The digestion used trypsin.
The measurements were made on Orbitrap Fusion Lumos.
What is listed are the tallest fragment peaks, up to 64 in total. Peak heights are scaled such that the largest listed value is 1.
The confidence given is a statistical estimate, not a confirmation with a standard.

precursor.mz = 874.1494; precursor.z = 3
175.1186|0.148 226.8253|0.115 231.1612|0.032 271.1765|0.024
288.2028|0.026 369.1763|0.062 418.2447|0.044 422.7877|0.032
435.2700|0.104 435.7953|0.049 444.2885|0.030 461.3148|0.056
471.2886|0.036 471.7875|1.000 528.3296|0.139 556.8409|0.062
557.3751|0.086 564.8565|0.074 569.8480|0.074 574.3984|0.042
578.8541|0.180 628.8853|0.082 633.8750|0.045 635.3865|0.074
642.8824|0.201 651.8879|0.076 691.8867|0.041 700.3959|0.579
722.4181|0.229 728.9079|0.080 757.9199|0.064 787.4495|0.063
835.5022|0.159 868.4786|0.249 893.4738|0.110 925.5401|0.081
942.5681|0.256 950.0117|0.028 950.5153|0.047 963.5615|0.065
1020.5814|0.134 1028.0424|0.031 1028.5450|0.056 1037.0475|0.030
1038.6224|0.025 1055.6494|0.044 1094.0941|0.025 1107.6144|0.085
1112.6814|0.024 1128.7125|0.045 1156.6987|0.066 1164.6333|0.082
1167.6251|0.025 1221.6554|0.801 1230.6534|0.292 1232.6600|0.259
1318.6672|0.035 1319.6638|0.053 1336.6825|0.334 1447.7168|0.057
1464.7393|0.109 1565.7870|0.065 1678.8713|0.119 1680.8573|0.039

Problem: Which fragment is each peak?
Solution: 175.1186 is y1, 288.2028 is y2, 435.2700 is y3, 635.3865 is y5, 722.4181 is y6, 835.5022 is y7, 963.5615 is y8, 1020.5814 is y9, 1107.6144 is y10, 1164.6333 is y11, 1221.6554 is y12, 1336.6825 is y13, 1464.7393 is y14, 1565.7870 is y15, 1678.8713 is y16, 461.3148 is b1, 231.1612 is b1(2+), 574.3984 is b2, 942.5681 is b6, 471.7875 is b6(2+), 1055.6494 is b7, 528.3296 is b7(2+), 1156.6987 is b8, 578.8541 is b8(2+), 642.8824 is b9(2+), 700.3959 is b10(2+), 728.9079 is b11(2+), 893.4738 is b15(2+), 950.0117 is b16(2+), 1037.0475 is b18(2+), 271.1765 is y2-NH3, 418.2447 is y3-NH3, 1318.6672 is y13-H2O, 1319.6638 is y13-NH3, 1447.7168 is y14-NH3, 557.3751 is b2-NH3, 925.5401 is b6-NH3, 1038.6224 is b7-NH3, 569.8480 is b8-H2O(2+), 633.8750 is b9-H2O(2+), 691.8867 is b10-NH3(2+), 1028.0424 is b18-H2O(2+), 868.4786 is parent-NH3(3+), 369.1763 is PGVD internal, 950.5153 is b16(2+) 13C, 1028.5450 is b18-H2O(2+) 13C

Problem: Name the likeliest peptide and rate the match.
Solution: [+304.2071]-RLPGVDITQN[+0.9840]GGSGQLSSIFIR
Confidence in the match: 99%

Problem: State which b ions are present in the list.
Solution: b1, b2, b6, b7, b8, b9, b10, b11, b15, b16 and b18.

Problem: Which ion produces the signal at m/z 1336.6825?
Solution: Ion y13 is the peak at m/z 1336.6825: the last 13 residues (NGGSGQLSSIFIR), charge 1+.

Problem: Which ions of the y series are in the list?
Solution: y1, y2, y3, y5, y6, y7, y8, y9, y10, y11, y12, y13, y14, y15 and y16.